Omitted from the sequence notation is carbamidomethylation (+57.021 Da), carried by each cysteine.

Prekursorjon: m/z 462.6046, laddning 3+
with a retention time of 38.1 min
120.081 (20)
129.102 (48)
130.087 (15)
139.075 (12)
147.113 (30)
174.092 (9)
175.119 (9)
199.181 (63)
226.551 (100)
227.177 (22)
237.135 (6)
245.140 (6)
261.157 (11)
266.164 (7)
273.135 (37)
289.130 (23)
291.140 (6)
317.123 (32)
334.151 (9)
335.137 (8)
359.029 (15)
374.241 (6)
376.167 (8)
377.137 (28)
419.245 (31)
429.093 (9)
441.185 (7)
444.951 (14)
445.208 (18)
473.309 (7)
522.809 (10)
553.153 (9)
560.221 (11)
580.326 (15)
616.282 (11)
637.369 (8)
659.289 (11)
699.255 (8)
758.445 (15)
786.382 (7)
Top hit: LLDGTKGEVVLGGK
Conf.: 99%
Modified residues: none | Elemental formula: C61H108N16O20 | Cleavages seen: 7 of 13 | From protein: Aldehyde dehydrogenase (FOMPIDRAFT_1023287, S8E8Q3) | Position in protein: 307-320 | Observed mass: 1384.792 Da
Fragment ions:
199.181 a_2+
129.102 y_1-H2O+
147.113 y_1+
227.177 b_2+
130.087 y_1-NH3+
580.326 y_12++
758.445 y_8+
261.157 y_3+
522.809 y_11++
473.309 y_5+
374.241 y_4+

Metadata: The analysed material came from Fomitopsis pinicola. Peptides were generated by digestion with trypsin. Note that the instrument was Orbitrap Exploris 480.